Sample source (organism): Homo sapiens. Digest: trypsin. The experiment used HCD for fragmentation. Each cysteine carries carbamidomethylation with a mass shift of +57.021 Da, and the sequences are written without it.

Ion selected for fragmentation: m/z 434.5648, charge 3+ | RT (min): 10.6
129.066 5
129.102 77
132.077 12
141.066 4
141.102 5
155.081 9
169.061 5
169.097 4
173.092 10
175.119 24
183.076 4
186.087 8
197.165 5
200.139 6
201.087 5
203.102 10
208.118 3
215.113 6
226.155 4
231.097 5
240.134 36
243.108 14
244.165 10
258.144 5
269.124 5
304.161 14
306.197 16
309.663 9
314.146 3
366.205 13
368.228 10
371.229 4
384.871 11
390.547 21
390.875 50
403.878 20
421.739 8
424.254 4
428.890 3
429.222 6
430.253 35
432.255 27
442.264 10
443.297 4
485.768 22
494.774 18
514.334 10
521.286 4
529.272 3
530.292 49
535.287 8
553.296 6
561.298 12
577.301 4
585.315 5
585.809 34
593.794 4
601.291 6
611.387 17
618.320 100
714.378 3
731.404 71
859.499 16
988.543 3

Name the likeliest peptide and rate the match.
- GGQAEKLGEKER	very strong, 99%

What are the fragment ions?
- AE-CO internal, 173.092
- y1, 175.119
- AE-H2O internal, 183.076
- GQ internal, 186.087
- AE internal, 201.087
- y3-NH3²⁺, 208.118
- a3, 215.113
- EK-H2O internal, 240.134
- b3, 243.108
- EK internal, 258.144
- y2, 304.161
- y5²⁺, 309.663
- b4, 314.146
- y6²⁺, 366.205
- EKL internal, 371.229
- y7-NH3²⁺, 421.739
- p-NH3³⁺, 428.890
- y7²⁺, 430.253
- y3, 432.255
- AEKL internal, 442.264
- y8-H2O²⁺, 485.768
- y8²⁺, 494.774
- y9-H2O²⁺, 521.286
- y9²⁺, 530.292
- y4, 561.298
- y10-H2O²⁺, 585.315
- y10-NH3²⁺, 585.809
- y5-NH3, 601.291
- y5, 618.320
- y6-NH3, 714.378
- y6, 731.404
- y7, 859.499
- y8, 988.543